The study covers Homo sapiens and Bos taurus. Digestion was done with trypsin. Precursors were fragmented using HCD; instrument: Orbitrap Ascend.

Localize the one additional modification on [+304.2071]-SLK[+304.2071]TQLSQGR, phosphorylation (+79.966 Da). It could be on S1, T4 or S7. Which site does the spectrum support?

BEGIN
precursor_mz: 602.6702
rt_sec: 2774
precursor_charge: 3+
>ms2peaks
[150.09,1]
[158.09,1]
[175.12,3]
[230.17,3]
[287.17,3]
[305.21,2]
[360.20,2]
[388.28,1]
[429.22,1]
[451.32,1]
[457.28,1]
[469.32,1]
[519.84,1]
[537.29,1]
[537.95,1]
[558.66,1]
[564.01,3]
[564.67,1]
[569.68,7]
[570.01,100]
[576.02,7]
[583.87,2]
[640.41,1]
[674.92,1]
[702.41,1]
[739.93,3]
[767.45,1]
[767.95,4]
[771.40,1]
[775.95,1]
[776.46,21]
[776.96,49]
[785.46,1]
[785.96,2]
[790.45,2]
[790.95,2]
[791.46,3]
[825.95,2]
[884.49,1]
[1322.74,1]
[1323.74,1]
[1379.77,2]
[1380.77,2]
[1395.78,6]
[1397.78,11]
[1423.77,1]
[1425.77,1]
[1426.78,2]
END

The modified residue is S7: [+304.2071]-SLK[+304.2071]TQLS[+79.9663]QGR. ion(s): b4++ at 519.84, b5++ at 583.87 and b6++ at 640.41 | fits: S7 | does not fit: T4. Compatible with b4++ at 519.84, b5++ at 583.87 and b6++ at 640.41: S7. Not compatible: S1.

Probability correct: 99%
Peak identities: 158.09: y1-NH3+ | 175.12: y1+ | 305.21: intact tag | 360.20: y3+ | 429.22: y4-H3PO4+ | 469.32: b3++ | 519.84: b4++ | 570.01: precursor-H3PO4+++ | 583.87: b5++ | 640.41: b6++ | 674.92: b7-H3PO4++ | 767.45: b9-H3PO4++ | 771.40: y7-H3PO4+